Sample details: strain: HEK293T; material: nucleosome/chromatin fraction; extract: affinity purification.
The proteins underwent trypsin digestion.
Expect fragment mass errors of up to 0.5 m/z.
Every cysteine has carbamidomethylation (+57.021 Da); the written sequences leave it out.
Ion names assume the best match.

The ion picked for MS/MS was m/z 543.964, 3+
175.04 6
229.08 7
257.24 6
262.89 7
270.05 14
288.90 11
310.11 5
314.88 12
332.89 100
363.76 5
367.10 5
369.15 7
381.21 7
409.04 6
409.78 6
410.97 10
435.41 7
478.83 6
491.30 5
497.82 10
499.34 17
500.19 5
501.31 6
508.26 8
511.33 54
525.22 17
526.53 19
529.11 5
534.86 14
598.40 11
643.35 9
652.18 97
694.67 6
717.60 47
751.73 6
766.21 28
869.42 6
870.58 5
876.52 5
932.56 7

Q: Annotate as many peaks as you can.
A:
ion	m/z
y4	499.34
y5	598.40
y6^2	381.21
y7	876.52
y11^2	652.18
y12^2	717.60
y12^3	478.83
y13^2	766.21
y13^3	511.33
b8	869.42
b8^2	435.41
b3-H2O	310.11
y11-NH3^2 or y11-H2O^2	643.35
y4+i	500.19

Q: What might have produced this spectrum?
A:
- VPMPSNKDYVVRPK (confident, 99%)